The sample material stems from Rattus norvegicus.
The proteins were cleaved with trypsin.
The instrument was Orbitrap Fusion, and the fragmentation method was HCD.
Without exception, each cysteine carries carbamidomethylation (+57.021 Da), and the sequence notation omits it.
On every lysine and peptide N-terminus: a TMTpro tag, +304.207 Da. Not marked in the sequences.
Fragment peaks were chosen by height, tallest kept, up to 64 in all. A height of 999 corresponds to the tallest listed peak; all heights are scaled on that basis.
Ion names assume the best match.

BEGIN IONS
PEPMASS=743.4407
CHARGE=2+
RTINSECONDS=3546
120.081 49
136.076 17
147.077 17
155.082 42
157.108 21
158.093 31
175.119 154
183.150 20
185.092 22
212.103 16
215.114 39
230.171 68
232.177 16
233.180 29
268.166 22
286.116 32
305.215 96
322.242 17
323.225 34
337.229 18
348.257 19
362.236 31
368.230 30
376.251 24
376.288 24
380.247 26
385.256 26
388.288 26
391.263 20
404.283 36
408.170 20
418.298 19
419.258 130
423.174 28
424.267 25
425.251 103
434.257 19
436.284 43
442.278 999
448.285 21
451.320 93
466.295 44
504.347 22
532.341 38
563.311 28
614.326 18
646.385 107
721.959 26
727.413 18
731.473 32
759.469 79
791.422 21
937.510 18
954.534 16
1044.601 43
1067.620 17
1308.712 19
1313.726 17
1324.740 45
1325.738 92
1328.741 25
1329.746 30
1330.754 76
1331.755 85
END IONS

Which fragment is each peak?
155.082	int GP
157.108	y1-H2O
158.093	y1-NH3
175.119	y1
268.166	int GPL
305.215	tag ion
368.230	y3-NH3
385.256	y3
391.263	a1
419.258	b1
424.267	y4-H2O
425.251	y4-NH3
442.278	y4
504.347	a2
532.341	b2
614.326	y6
646.385	b3
727.413	y7
731.473	a4
759.469	b4
937.510	y9-NH3
954.534	y9
1044.601	b7
1067.620	y10

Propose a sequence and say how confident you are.
NINLLGDGPLR
Confidence in the match: high
Close rivals: none close

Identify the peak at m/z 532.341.
The peak at m/z 532.341 is the ion b2, which here means the first 2 residues (NI), charge 1+.

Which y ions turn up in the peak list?
y1, y3, y4, y6, y7, y9 and y10.

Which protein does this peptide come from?
Proline-, glutamic acid- and leucine-rich protein 1 (Pelp1, Q56B11), residues 356 to 366.

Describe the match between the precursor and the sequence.
+2.2 ppm, based on a calculated m/z of 743.4391.